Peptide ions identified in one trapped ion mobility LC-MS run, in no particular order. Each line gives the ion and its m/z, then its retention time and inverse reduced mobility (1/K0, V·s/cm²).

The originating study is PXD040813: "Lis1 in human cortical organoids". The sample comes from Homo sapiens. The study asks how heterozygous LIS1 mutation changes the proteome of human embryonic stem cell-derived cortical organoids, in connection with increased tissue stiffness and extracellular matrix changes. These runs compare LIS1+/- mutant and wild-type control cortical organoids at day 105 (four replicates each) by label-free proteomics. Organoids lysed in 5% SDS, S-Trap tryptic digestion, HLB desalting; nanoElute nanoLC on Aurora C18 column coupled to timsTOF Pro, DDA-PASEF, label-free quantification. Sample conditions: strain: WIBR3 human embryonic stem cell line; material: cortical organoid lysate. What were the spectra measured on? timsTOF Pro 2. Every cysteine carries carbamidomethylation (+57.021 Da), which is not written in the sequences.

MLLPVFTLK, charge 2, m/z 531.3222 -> 1/K0 0.819, RT 73.4 min
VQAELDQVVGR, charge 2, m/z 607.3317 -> 1/K0 0.876, RT 35.9 min
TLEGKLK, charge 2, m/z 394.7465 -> 1/K0 0.724, RT 4.3 min
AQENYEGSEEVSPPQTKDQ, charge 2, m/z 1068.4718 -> 1/K0 1.148, RT 25.5 min
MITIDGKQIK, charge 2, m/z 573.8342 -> 1/K0 0.883, RT 28.8 min
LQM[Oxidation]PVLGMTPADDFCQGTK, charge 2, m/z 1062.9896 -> 1/K0 1.145, RT 57.0 min
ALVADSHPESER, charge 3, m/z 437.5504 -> 1/K0 0.789, RT 10.5 min
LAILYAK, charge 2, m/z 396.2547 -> 1/K0 0.731, RT 35.9 min
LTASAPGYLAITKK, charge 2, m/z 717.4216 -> 1/K0 1.031, RT 36.7 min
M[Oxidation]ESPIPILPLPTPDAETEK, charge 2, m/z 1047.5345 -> 1/K0 1.134, RT 74.2 min
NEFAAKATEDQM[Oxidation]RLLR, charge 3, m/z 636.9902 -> 1/K0 0.879, RT 50.2 min
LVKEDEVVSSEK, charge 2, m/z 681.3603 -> 1/K0 0.964, RT 15.1 min
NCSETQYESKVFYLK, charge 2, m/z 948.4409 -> 1/K0 1.154, RT 41.7 min
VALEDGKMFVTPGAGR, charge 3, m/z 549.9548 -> 1/K0 0.769, RT 44.3 min
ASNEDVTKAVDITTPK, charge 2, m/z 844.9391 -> 1/K0 1.043, RT 34.6 min
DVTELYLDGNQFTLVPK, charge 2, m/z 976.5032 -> 1/K0 1.165, RT 77.7 min
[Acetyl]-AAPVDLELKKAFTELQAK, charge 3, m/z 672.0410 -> 1/K0 0.883, RT 72.7 min
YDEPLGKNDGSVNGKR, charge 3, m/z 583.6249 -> 1/K0 0.847, RT 12.4 min
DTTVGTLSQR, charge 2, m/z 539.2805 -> 1/K0 0.831, RT 18.8 min
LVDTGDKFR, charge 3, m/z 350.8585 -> 1/K0 0.699, RT 15.1 min
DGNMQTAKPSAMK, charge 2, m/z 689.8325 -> 1/K0 0.924, RT 10.2 min
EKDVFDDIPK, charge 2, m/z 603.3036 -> 1/K0 0.886, RT 38.7 min
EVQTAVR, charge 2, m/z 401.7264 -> 1/K0 0.714, RT 6.2 min
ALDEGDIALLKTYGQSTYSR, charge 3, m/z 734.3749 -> 1/K0 0.878, RT 57.4 min
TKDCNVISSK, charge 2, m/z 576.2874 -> 1/K0 0.857, RT 18.4 min
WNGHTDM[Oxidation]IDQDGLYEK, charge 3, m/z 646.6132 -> 1/K0 0.827, RT 36.1 min
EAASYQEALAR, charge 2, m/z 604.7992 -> 1/K0 0.874, RT 24.5 min
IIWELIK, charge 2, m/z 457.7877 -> 1/K0 0.792, RT 62.3 min
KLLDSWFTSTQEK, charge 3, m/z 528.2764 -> 1/K0 0.754, RT 51.9 min
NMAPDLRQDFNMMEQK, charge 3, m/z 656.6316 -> 1/K0 0.842, RT 53.9 min
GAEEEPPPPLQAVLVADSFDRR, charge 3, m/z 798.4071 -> 1/K0 0.995, RT 69.8 min
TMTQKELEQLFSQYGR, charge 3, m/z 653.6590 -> 1/K0 0.869, RT 62.2 min
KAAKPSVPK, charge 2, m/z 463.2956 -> 1/K0 0.805, RT 3.4 min
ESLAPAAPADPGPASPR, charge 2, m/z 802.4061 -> 1/K0 0.995, RT 33.7 min
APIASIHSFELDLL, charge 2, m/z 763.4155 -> 1/K0 0.986, RT 81.7 min
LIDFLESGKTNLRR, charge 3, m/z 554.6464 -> 1/K0 0.823, RT 44.0 min
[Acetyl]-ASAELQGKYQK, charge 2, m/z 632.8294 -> 1/K0 0.926, RT 20.2 min
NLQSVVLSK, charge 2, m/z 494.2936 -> 1/K0 0.804, RT 31.8 min
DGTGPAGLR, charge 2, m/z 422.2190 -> 1/K0 0.743, RT 12.9 min
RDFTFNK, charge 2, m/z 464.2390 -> 1/K0 0.768, RT 13.4 min
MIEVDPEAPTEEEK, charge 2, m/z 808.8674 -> 1/K0 0.993, RT 40.1 min
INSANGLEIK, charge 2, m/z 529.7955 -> 1/K0 0.820, RT 24.5 min
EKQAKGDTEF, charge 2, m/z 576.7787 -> 1/K0 0.846, RT 4.3 min
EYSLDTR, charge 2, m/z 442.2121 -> 1/K0 0.789, RT 16.8 min